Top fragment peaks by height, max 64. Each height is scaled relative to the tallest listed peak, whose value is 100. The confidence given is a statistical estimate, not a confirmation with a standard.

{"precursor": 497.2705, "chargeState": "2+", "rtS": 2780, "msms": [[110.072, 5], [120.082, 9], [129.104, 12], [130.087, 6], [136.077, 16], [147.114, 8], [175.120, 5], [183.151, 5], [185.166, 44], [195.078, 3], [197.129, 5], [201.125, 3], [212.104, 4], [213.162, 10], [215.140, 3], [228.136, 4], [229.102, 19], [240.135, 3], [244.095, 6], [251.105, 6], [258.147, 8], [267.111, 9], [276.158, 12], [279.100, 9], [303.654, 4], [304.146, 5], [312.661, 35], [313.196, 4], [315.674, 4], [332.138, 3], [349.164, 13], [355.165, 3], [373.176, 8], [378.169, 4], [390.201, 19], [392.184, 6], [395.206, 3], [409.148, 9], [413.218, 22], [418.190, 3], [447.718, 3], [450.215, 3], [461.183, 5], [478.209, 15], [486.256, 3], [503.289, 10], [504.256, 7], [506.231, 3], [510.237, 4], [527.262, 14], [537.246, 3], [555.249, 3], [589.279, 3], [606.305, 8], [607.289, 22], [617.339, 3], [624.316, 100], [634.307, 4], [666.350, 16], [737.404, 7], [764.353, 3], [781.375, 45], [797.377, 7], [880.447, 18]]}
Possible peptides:
1) IVDYLNEK (99%)
Formula: C45H72N10O15 | Calculated monoisotopic mass: 992.5179 Da | Precursor error: +8.6 ppm | Matched intensity: 37% | Bond coverage: 7 of 7 | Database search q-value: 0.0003 | Residues whose order the peaks leave open: none
Peak identities:
- 129.104: y1-H2O
- 130.087: y1-NH3
- 136.077: imm(Y)
- 147.114: y1
- 185.166: a2
- 213.162: b2
- 258.147: y2-H2O
- 276.158: y2
- 373.176: y3-NH3
- 378.169: int VDY
- 390.201: y3
- 392.184: int DYL
- 486.256: y4-NH3
- 503.289: y4
- 506.231: int DYLN
- 666.350: y5
- 764.353: y6-NH3
- 781.375: y6
- 880.447: y7

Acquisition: enzyme=trypsin. Spectra were recorded on Orbitrap Fusion Lumos using HCD fragmentation.